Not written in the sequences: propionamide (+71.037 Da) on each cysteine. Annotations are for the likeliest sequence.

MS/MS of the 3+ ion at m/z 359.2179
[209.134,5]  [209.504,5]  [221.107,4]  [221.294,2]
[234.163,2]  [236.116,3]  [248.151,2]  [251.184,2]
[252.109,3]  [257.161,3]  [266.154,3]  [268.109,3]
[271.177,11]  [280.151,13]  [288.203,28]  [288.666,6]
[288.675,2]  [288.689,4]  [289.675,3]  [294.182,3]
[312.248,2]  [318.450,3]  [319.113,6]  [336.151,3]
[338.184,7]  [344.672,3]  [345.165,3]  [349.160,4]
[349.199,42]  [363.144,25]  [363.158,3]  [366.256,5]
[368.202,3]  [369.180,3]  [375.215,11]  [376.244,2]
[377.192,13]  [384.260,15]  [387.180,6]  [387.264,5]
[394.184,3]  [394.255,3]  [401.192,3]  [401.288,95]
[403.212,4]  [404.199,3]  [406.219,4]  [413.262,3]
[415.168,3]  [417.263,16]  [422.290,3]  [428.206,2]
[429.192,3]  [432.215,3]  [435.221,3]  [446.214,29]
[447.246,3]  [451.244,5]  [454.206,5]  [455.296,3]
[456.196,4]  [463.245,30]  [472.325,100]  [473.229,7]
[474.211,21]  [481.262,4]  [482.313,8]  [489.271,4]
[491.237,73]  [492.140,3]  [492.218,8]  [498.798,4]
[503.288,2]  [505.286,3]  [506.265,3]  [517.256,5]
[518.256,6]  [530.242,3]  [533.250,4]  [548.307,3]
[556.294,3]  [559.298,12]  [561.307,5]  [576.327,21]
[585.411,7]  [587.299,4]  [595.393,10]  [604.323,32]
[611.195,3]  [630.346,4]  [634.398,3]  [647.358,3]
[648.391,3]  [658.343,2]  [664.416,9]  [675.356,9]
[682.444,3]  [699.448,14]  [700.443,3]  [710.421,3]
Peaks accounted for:
288.203: y2
401.288: y3
472.325: y4
585.411: y5
699.448: y6
377.192: b4
491.237: b5
604.323: b6
675.356: b7
338.184: b7^2+
271.177: y2-NH3
384.260: y3-NH3
455.296: y4-NH3
473.229: b5-H2O
474.211: b5-NH3
587.299: b6-NH3
658.343: b7-NH3
349.199: a4
463.245: a5
576.327: a6
252.109: internal HN
Putative peptide: GVT(-h2o)HNIALLR
P(correct): 85%
Alternatives: nothing close
Precursor error: +1.9 ppm | Bonds covered: 5 of 9 | Protein match: Propionyl-CoA carboxylase alpha chain, mitochondrial (PCCA, P05165) | Protein positions: 477-486 | Organism: Homo sapiens | Residues the ladder does not order: G1-H4, L9-R10

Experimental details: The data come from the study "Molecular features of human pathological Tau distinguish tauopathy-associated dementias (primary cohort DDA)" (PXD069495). The origin of the sample is Homo sapiens. Digestion of the proteins employed trypsin. Analysis was carried out on timsTOF Pro.